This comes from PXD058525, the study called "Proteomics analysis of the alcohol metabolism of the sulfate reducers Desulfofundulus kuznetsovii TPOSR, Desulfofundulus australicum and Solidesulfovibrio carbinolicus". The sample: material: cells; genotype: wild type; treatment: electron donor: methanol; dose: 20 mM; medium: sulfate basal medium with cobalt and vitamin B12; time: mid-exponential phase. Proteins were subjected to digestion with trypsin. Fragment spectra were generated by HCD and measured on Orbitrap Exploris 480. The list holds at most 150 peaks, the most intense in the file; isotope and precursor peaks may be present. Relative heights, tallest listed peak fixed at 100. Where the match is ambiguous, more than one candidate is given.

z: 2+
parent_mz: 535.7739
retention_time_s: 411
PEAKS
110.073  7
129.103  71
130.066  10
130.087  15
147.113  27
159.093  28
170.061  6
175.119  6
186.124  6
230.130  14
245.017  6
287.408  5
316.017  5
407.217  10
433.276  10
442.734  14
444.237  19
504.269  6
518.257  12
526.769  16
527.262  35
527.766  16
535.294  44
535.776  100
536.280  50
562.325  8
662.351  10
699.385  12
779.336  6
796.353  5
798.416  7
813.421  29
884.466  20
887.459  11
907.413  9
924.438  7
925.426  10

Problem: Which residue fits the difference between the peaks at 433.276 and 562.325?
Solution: The gap equals 129.049 and corresponds to glutamate (E), which has a residue mass of 129.043.

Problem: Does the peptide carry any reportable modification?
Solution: No, nothing to report.

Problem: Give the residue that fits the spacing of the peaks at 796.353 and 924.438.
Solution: The residue matching the gap of 128.085 is lysine (K), residue mass 128.095.

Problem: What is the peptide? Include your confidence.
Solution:
* WANHETGKK, probability 99%

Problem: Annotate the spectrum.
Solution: 147.11 [y1+], 433.28 [y4+], 562.33 [y5+], 699.39 [y6+], 813.42 [y7+], 407.22 [y7++], 884.47 [y8+], 442.73 [y8++], 796.35 [b7+], 924.44 [b8+], 129.10 [y1-H2O+], 130.09 [y1-NH3+], 907.41 [b8-NH3+], 230.13 [a2+], 526.77 [precursor-H2O++], 527.26 [precursor-NH3++], 535.78 [precursor++], 186.12 [internal GK], 110.07 [Imm-H], 159.09 [Imm-W], 527.77 [precursor-NH3++ isotope], 536.28 [precursor++ isotope]

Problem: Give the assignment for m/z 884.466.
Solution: m/z: 884.466 | Ion: y8+ | Description: the last 8 residues (ANHETGKK), charge 1+

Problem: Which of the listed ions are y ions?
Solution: y1, y4, y5, y6, y7 and y8.

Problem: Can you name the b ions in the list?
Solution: b7 and b8.